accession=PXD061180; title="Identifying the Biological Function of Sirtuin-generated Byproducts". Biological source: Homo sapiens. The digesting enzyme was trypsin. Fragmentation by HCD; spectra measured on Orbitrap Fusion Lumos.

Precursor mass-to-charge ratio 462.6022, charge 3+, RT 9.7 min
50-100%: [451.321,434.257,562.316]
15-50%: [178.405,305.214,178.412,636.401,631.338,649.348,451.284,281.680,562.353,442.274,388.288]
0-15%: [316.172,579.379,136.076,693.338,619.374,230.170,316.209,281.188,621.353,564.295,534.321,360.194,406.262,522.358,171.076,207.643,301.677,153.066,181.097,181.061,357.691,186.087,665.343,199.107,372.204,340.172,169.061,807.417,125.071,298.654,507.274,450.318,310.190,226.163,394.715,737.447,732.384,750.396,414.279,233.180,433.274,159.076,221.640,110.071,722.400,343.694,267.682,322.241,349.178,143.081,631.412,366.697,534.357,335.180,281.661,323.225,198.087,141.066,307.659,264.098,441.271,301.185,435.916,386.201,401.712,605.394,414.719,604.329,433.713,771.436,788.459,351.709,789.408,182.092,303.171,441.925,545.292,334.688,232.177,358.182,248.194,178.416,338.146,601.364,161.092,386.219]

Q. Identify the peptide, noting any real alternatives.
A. [TMTpro]-EQSTGQK[TMTpro]
Assignment confidence: very strong

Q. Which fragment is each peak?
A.
- 141.07: internal TG-H2O
- 159.08: internal TG
- 186.09: internal GQ
- 226.16: y1++
- 281.68: y2-NH3++
- 305.21: tag ion
- 310.19: y3-NH3++
- 406.26: a1
- 434.26: b1
- 451.32: y1
- 534.32: a2
- 545.29: b2-NH3
- 562.32: b2
- 562.35: y2-NH3
- 579.38: y2
- 619.37: y3-NH3
- 621.35: a3
- 631.34: b3-H2O
- 636.40: y3
- 649.35: b3
- 722.40: a4
- 732.38: b4-H2O
- 737.45: y4
- 750.40: b4
- 789.41: b5-H2O
- 807.42: b5